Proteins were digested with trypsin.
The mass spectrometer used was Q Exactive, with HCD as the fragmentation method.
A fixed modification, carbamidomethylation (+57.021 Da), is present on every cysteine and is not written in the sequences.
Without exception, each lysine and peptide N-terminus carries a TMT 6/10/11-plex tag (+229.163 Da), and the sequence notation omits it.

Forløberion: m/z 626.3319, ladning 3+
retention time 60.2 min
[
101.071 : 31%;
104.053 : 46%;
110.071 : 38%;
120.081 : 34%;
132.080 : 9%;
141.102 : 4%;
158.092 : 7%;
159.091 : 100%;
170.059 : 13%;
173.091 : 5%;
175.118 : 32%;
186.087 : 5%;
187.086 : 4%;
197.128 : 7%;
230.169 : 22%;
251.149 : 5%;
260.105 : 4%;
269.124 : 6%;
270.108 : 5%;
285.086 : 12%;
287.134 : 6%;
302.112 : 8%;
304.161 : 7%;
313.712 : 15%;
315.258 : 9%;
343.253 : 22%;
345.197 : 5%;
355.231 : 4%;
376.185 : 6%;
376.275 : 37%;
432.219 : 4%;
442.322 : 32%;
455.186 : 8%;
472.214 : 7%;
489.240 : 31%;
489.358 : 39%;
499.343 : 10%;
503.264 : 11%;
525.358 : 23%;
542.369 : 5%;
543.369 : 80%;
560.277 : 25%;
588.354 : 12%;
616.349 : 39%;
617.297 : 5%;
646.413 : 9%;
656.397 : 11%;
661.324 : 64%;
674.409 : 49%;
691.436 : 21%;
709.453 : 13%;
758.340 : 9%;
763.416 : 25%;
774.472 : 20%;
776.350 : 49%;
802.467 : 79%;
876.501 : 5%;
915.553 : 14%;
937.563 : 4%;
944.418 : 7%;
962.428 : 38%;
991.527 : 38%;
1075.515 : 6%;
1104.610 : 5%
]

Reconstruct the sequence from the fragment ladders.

The precursor sits at m/z 626.3319 with charge 3+, so the neutral mass is 1875.974 Da.

y fragments, read from the C-terminus, starting with one water and one proton (19.018):
y1 175.118: +156.100 = R
y2 304.161: +129.043 = E
y3 432.219: +128.058 = Q
y4 489.240: +57.021 = G
y5 560.277: +71.037 = A
y6 661.324: +101.047 = T
y7 776.350: +115.026 = D
y8 962.428: +186.078 = W
y9 1075.515: +113.087 = L/I
From the final y ion to the full peptide (MH+): 801.47 = a gap, not read here

In the b series, reading runs from the N-terminus and begins at a proton (1.007):
b1 343.253: +342.246 = L/I with the terminal +229.16
b2 442.322: +99.069 = V
b3 543.369: +101.047 = T
b4 674.409: +131.040 = M
b5 802.467: +128.058 = Q
b6 915.553: +113.086 = L/I

The spectrum matches LVTMQIWDTAGQER, whose calculated mass is 1875.972 Da. The masses do not tell L from I, so that choice is not read from the ladders.

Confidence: confident
Matched peaks: {"175.118": "y1", "304.161": "y2", "432.219": "y3", "489.240": "y4", "560.277": "y5", "661.324": "y6", "776.350": "y7", "962.428": "y8", "1075.515": "y9", "343.253": "b1", "442.322": "b2", "543.369": "b3", "674.409": "b4", "802.467": "b5", "915.553": "b6", "158.092": "y1-NH3", "287.134": "y2-NH3", "472.214": "y4-NH3", "758.340": "y7-H2O", "944.418": "y8-H2O", "525.358": "b3-H2O", "656.397": "b4-H2O", "315.258": "a1", "646.413": "a4", "774.472": "a5", "173.091": "int TA", "186.087": "int GQ", "260.105": "int MQ", "302.112": "int WD", "101.071": "imm(Q)", "104.053": "imm(M)", "159.091": "imm(W)", "230.169": "tag ion"}
Apparently also in the isolation window: DTGIFLDLM(ox)HLK, charge 3, m/z 626.36; its peaks: y1 376.275, y2 489.358, b3 503.264, b4 616.349, b5 763.416, b6 876.501, b7 991.527, b8 1104.610